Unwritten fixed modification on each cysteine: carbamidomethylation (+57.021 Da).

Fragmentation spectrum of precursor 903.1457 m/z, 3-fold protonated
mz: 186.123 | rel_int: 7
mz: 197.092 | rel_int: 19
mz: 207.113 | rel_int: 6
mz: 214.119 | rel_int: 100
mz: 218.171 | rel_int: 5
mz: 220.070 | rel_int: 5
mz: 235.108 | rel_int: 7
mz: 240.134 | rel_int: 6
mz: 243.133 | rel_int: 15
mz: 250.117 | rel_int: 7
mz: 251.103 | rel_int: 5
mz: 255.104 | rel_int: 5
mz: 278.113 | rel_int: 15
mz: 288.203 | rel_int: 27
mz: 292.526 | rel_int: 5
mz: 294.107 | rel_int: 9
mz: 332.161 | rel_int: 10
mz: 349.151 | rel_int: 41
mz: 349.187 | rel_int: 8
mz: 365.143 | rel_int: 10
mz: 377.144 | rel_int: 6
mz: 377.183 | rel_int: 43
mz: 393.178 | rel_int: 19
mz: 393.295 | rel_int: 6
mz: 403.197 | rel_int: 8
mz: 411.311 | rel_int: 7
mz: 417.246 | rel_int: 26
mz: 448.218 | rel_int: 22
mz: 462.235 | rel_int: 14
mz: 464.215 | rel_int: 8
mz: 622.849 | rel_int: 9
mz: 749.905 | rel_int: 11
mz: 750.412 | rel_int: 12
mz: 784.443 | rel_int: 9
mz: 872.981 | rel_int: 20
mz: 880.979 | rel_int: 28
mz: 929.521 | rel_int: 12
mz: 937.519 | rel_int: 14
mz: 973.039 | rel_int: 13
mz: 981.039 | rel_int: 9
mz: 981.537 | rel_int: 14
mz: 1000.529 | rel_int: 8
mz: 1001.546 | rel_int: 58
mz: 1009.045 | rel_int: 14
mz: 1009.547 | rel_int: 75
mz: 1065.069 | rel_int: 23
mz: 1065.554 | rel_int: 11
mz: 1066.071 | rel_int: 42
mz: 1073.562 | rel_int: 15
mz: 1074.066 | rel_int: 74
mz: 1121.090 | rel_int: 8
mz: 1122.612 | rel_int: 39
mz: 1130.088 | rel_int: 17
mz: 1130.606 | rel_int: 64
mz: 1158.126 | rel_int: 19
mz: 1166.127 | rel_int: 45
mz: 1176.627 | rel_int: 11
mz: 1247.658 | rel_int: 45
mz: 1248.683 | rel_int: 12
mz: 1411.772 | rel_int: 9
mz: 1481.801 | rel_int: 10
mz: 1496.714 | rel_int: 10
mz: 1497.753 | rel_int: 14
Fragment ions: none
Shortlist: none found
Precursor neutral mass: 2706.415 Da

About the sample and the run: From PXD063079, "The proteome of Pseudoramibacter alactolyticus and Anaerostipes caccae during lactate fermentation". Organisms in this study: Anaerostipes caccae and Pseudoramibacter alactolyticus. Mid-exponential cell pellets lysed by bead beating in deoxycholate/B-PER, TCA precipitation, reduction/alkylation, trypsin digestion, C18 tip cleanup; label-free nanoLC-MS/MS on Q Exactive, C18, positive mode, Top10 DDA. Cleavage enzyme: trypsin. The peptide ions were fragmented by HCD; the mass spectrometer was Q Exactive.